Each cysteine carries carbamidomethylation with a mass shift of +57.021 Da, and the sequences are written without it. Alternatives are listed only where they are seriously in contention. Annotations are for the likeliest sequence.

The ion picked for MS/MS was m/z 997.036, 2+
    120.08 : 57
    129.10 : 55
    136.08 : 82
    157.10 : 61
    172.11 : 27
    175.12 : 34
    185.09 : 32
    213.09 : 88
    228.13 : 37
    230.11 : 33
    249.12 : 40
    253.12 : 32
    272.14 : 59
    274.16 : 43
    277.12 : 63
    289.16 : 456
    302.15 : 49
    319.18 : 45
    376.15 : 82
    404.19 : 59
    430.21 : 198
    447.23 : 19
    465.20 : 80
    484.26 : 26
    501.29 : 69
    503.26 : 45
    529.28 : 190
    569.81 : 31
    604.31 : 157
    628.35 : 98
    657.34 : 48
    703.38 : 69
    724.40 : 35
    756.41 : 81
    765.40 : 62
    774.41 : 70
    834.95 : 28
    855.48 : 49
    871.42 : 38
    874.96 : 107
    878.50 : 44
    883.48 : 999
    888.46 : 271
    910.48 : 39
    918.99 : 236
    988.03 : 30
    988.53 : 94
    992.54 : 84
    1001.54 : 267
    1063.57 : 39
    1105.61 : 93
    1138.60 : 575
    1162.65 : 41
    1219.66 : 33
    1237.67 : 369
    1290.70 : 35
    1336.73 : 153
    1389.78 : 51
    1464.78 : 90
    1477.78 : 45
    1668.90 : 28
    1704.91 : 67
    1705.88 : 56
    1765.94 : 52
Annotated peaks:
m/z 175.12: y1+
m/z 289.16: y2+
m/z 404.19: y3+
m/z 503.26: y4+
m/z 604.31: y5+
m/z 703.38: y6+
m/z 774.41: y7+
m/z 888.46: y8+
m/z 1001.54: y9+
m/z 1138.60: y10+
m/z 569.81: y10++
m/z 1237.67: y11+
m/z 1336.73: y12+
m/z 1668.90: y15+
m/z 834.95: y15++
m/z 1765.94: y16+
m/z 883.48: y16++
m/z 918.99: y17++
m/z 157.10: b2+
m/z 228.13: b3+
m/z 529.28: b6+
m/z 657.34: b7+
m/z 756.41: b8+
m/z 855.48: b9+
m/z 992.54: b10+
m/z 1105.61: b11+
m/z 1219.66: b12+
m/z 1290.70: b13+
m/z 1389.78: b14+
m/z 1704.91: b17+
m/z 272.14: y2-NH3+
m/z 871.42: y8-NH3+
m/z 724.40: y13-NH3++
m/z 874.96: y16-NH3++
m/z 910.48: y17-NH3++
m/z 129.10: a2+
m/z 988.03: parent-H2O++
m/z 988.53: parent-NH3++
m/z 302.15: int. PGF
m/z 430.21: int. PGFQ
m/z 628.35: int. PGFQVV
m/z 120.08: imm(F)
Candidate: GVAPGFQVVHLNAVTVDNR (confidence 99%)
Monoisotopic mass: 1992.0541 Da; Protein match: Zinc finger MYND domain-containing protein 19 (ZMYND19, Q96E35); Protein positions: 79-97; Organism: Homo sapiens; Measured neutral mass: 1992.057 Da; Order taken from the database: G1-V2, G5-F6

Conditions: The sample originates from Homo sapiens. Fragmentation type: HCD.